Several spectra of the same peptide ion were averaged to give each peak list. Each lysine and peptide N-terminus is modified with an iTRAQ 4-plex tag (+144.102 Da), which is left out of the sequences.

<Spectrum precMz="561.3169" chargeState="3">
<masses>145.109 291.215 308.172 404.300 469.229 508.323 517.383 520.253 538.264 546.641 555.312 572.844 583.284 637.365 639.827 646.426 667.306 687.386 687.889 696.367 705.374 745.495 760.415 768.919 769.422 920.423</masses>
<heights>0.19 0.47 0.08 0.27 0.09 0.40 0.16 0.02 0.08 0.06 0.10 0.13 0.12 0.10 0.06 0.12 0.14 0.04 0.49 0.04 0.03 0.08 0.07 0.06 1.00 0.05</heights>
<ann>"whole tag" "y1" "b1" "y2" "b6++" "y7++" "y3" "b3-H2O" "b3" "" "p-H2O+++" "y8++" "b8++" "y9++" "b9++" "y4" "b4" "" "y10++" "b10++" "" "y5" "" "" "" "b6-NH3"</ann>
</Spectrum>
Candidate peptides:
* YTEENRVEIIK | 99%
Modified residues: only the fixed ones
Elemental formula: C69[13C]6H124N18[15N]2O23
Explained intensity: 72%

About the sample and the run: Source organism: Plasmodium falciparum. The fragments were produced by HCD.